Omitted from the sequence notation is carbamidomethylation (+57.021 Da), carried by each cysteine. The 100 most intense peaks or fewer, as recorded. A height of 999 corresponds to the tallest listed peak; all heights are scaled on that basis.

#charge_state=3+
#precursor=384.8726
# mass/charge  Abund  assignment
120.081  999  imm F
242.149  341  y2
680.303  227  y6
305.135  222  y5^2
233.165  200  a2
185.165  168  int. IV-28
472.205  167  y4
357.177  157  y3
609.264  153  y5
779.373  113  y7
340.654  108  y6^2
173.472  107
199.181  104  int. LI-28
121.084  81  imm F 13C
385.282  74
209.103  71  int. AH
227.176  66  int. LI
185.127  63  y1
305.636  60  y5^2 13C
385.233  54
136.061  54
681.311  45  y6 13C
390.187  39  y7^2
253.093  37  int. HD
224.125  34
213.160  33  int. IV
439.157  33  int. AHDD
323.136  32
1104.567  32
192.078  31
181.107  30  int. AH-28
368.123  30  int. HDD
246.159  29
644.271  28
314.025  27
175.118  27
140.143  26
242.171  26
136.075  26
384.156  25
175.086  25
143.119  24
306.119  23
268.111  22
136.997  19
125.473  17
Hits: {"FLIVAHDDGR[Label:13C(6)15N(4)]": "99%"}
Chemical formula: C45[13C]6H79N11[15N]4O15
Calculated mass: 1151.5963 Da
Explained intensity: 82%
Backbone bonds with an ion: 7 of 9
Protein: Fascin (FSCN1, Q16658)
Organism: Homo sapiens
Observed mass: 1151.596 Da
Residues the ladder does not order: F1-I3

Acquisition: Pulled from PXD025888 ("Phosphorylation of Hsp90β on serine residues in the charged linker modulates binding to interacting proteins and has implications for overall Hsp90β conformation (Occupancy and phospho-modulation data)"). The sample comes from Homo sapiens. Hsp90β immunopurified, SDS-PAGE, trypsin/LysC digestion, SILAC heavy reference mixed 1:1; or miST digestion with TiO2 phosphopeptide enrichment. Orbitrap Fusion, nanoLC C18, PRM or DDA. Acquisition was done on Orbitrap Fusion.